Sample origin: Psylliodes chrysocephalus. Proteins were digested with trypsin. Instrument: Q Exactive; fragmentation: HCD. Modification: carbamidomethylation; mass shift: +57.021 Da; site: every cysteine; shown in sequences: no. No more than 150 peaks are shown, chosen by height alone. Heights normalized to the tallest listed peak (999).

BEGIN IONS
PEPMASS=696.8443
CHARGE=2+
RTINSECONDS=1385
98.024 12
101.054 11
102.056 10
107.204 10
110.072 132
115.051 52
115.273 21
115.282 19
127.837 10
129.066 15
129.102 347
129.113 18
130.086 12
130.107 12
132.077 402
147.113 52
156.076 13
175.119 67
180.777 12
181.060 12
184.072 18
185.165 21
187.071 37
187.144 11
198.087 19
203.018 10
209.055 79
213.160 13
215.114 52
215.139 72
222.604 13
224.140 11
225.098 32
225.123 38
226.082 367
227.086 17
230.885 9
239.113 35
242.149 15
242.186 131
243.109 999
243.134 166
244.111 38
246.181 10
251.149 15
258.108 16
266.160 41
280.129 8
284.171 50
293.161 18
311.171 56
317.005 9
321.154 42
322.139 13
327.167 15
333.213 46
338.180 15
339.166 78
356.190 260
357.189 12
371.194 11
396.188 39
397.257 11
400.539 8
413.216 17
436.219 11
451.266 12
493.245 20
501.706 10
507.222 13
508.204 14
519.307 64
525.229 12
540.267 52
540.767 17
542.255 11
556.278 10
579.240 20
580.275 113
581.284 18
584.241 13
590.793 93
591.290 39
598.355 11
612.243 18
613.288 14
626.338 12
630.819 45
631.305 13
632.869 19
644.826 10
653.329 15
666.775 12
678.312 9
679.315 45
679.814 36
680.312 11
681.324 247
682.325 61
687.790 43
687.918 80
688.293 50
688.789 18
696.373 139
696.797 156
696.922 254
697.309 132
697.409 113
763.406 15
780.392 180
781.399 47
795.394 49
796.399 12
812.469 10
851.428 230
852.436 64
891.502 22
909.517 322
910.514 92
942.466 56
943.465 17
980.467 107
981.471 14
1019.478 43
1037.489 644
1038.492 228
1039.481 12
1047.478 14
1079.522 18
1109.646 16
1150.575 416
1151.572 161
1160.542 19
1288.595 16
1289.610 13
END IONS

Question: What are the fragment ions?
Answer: 102.06 imm(E) | 129.10 y1-H2O | 130.09 y1-NH3 | 130.11 y1-H2O M+1 | 147.11 y1 | 187.07 internal-GE | 215.11 a2 | 225.10 b2-H2O | 226.08 b2-NH3 | 227.09 b2-NH3 M+1 | 242.15 internal-QL | 243.11 b2 | 244.11 b2 M+1 | 246.18 y2 | 258.11 internal-GEA | 333.21 y3 | 338.18 b3-H2O | 339.17 b3-NH3 | 356.19 b3 | 357.19 b3 M+1 | 371.19 internal-LGEA | 396.19 b4-NH3 | 413.22 b4 | 493.25 y4 | 525.23 b5-NH3 | 542.26 b5 | 580.28 y5 | 581.28 y5 M+1 | 613.29 b6 | 630.82 y12-H2O^2 | 631.31 y12-NH3^2 | 681.32 y6 | 682.33 y6 M+1 | 780.39 y7 | 781.40 y7 M+1 | 795.39 b8-H2O | 796.40 b8-H2O M+1 | 851.43 y8 | 852.44 y8 M+1 | 980.47 y9 | 981.47 y9 M+1 | 1019.48 y10-H2O | 1037.49 y10 | 1038.49 y10 M+1 | 1150.58 y11 | 1151.57 y11 M+1

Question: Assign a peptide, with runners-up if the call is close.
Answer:
  NQLGEAVTSCSVK [0.99]

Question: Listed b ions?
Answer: b2, b3, b4, b5 and b6.

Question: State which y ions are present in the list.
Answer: y1, y2, y3, y4, y5, y6, y7, y8, y9, y10 and y11.

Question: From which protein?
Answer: Titin (PSYICH_LOCUS13344, A0A9P0D1M7), residues 1349 to 1361.